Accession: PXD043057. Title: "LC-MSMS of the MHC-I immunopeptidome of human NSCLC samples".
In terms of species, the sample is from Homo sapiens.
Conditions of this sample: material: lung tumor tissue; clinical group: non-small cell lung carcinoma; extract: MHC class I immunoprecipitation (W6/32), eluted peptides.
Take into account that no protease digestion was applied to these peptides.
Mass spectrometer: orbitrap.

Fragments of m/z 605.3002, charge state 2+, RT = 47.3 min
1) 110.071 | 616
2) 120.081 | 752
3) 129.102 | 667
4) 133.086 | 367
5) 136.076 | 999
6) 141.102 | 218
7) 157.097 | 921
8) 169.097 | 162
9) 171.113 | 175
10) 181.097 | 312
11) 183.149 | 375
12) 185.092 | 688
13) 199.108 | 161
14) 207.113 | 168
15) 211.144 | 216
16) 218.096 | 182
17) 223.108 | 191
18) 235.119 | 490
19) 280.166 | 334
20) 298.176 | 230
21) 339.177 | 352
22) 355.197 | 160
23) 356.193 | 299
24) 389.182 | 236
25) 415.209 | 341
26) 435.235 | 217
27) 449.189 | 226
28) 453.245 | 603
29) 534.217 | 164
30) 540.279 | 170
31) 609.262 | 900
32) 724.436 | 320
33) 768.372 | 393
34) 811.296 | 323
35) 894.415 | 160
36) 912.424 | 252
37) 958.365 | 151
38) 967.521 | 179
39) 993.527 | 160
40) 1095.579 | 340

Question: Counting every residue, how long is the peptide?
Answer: Its length is 12 residues.

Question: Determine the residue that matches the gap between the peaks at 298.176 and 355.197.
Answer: That is a gap of 57.021, so it matches glycine (G) (residue mass 57.021).

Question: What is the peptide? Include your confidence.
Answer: {"SPLGSPMSPHSL": "99%"}

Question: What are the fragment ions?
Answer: 110.071 [Imm-H]; 157.097 [a2]; 185.092 [b2]; 280.166 [b3-H2O]; 298.176 [b3]; 355.197 [b4]; 356.193 [y3]; 435.235 [y4-H2O]; 453.245 [y4]; 540.279 [y5]; 768.372 [y7]; 894.415 [y9-H2O]; 912.424 [y9]

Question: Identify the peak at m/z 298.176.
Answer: The ion b3 gives the peak at m/z 298.176; it corresponds to the first 3 residues (SPL), charge 1+.

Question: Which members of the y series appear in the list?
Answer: y3, y4, y5, y7 and y9.

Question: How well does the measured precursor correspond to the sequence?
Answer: Theoretical m/z 605.3003; mass error -0.1 ppm.

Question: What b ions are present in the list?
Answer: b2, b3 and b4.